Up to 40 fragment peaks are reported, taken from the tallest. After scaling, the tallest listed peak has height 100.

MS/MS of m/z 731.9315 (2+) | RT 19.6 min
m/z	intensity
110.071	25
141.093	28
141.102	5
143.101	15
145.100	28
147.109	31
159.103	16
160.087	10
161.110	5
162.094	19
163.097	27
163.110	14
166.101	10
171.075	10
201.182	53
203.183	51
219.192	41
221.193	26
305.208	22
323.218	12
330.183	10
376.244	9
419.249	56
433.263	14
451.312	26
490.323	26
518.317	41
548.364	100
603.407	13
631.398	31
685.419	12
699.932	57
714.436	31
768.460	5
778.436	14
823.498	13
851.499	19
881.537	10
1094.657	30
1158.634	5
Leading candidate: [+304.2054]-NVIM[+15.9949]HPK[+304.2054], probability 99%
Elemental formula: C51[13C]14H111N17[15N]2O16S; Calculated monoisotopic mass: 1461.8587 Da; Error: -7.0 ppm; Explained intensity: 48%; Cleavages seen: 6 of 6; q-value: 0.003; Neutral mass: 1461.848 Da; Residues the ladder does not order: none
Annotated peaks:
- y(1), 451.312
- y(2), 548.364
- y(3), 685.419
- b(1), 419.249
- b(2), 518.317
- b(3), 631.398
- b(4), 778.436
- y(4)-CH4SO, 768.460
- y(5)-CH4SO, 881.537
- b(4)-CH4SO, 714.436
- a(2), 490.323
- a(3), 603.407
- p-CH4SO 2+, 699.932
- imm(H), 110.071
- whole tag, 305.208

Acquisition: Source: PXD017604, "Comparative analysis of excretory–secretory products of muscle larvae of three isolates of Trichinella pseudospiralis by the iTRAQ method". Species: Trichinella pseudospiralis. Conditions of this sample: material: excretory-secretory products of muscle larvae; time: muscle larva stage; isolates mixed: USA, Australia, Russia (2 channels each). The peptides result from digestion with trypsin. Spectra from Q Exactive.